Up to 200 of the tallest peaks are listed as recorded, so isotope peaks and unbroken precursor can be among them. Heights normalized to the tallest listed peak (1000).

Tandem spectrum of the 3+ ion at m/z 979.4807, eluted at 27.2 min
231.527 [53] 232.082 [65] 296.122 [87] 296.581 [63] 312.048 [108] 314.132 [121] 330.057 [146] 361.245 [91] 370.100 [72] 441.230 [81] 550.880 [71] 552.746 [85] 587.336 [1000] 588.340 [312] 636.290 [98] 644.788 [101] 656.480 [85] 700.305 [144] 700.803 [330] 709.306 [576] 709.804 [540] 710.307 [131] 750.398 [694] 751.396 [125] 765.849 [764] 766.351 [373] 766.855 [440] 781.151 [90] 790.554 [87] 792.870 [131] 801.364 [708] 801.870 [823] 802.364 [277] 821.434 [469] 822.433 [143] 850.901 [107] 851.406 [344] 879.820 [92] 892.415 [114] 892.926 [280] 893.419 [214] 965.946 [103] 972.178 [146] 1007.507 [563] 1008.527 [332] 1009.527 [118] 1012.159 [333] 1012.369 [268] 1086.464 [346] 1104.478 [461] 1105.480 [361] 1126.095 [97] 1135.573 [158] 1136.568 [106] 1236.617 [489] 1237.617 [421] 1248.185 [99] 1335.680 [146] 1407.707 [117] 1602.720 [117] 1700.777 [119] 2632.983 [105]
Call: [Gln->pyro-Glu]-QFPTGHGSHATPSEIAVTQWAYPETIK [high, 90%]
Modified residues: cyclisation to pyroglutamate on the N-terminus
Theoretical neutral mass: 2935.4141 Da
Precursor mass error: +2.1 ppm
Cleavages seen: 12 of 26
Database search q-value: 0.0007
Organism: Caulobacter vibrioides
Peak labels:
| m/z | ion |
|---|---|
| 587.34 | y5 |
| 801.87 | b16^2 13C |
| 765.85 | b15^2 |
| 801.36 | b16^2 |
| 750.40 | y6 |
| 709.31 | b14^2 |
| 1007.51 | y8 |
| 709.80 | b14^2 13C |
| 1236.62 | y10 |
| 821.43 | y7 |
| 1104.48 | b11 |
| 766.86 | b15^2 13C2 |
| 1237.62 | y10 13C |
| 766.35 | b15^2 13C |
| 1105.48 | b11 13C |
| 1086.46 | b11-H2O |
| 588.34 | y5 13C |
| 1135.57 | y9 |
| 1335.68 | y11 |
| 700.31 | b14-H2O^2 |
| 822.43 | y7 13C |
| 710.31 | b14^2 13C2 |
| 751.40 | y6 13C |
| 314.13 | int. PSE |
| 1700.78 | b17 |
| 892.42 | b18-H2O^2 |
| 850.90 | b17^2 |
| 1136.57 | y9 13C |
| 644.79 | b13^2 |
| 361.25 | y3 |
| 296.12 | int. PSE-H2O |
| 552.75 | b11^2 |
| 441.23 | int. PETI |

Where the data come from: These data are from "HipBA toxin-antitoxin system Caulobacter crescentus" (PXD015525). The sample was obtained from Caulobacter vibrioides NA1000. Sample conditions: strain: NA1000; material: cells; genotype: wild type; time: exponential phase; medium: PYE; extract: SCX fraction, IMAC phosphopeptide enrichment. The protease here was trypsin. Mass spectrometer: Q Exactive. Fragmentation method: HCD.